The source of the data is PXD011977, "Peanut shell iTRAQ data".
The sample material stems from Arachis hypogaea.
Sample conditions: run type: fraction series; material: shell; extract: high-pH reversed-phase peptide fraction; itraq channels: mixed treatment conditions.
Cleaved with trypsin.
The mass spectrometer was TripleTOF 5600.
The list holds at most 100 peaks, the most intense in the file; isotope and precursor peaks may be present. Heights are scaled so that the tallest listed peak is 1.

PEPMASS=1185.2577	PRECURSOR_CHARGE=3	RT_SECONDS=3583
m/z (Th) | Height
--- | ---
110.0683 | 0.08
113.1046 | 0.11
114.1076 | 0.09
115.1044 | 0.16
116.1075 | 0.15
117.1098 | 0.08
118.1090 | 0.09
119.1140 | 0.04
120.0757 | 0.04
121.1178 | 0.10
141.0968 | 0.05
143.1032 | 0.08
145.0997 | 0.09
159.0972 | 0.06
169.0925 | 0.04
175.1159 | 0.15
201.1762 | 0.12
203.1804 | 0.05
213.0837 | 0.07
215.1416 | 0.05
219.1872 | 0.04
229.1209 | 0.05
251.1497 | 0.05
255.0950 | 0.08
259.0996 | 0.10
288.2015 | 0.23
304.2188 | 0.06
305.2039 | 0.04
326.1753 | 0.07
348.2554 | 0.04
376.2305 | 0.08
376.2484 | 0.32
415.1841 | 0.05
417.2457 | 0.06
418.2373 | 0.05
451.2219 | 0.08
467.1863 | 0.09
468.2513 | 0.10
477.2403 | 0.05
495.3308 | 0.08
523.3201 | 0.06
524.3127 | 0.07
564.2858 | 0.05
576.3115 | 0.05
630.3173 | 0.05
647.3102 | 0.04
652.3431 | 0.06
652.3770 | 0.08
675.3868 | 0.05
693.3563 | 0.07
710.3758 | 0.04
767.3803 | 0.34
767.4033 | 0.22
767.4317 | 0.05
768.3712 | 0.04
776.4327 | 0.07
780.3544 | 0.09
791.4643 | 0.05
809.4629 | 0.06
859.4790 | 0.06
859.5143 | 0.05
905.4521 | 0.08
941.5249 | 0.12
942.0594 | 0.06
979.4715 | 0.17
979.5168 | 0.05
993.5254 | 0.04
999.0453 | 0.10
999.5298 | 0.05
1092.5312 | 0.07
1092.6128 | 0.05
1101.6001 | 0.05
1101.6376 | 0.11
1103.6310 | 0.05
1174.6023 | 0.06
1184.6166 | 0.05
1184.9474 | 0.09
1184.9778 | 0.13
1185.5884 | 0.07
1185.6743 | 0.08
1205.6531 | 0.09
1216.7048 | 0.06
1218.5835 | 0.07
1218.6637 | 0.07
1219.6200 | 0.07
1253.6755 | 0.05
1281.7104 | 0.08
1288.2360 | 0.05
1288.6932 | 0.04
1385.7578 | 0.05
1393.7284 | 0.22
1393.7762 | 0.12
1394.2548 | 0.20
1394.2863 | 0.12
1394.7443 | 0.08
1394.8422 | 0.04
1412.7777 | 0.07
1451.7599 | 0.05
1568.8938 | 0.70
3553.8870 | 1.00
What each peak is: 175.12 = y1; 288.20 = y2; 417.25 = y3; 859.48 = y7; 1101.60 = y9; 1568.89 = y13; 941.52 = y16 2+; 999.05 = y17 2+; 1174.60 = y20 2+; 1393.73 = y24 2+; 376.25 = b1; 523.32 = b2; 767.38 = b4; 979.47 = b6; 1092.53 = b7; 1205.65 = b8; 630.32 = y5-NH3; 776.43 = y13-NH3 2+; 348.26 = a1; 495.33 = a2; 1184.95 = parent 3+; 467.19 = HVDD internal; 468.25 = DPVR internal; 576.31 = PDIIH internal; 710.38 = PVRDLE internal; 110.07 = H immonium; 113.10 = reporter; 114.11 = reporter; 115.10 = reporter; 116.11 = reporter; 117.11 = reporter; 118.11 = reporter; 119.11 = reporter; 121.12 = reporter
Suggested sequence: (+304.21)-AFEDPDIIHVDDVVDPVRDLEVITEELR picked at isotope +1 [probable, 90%]
Matched intensity: 44% | Organism: Arachis hypogaea | Stretches of unproven order: E3-D4, P5-D6, H9-D11, V13-D15, P16-D19, L20-E21, V22-E25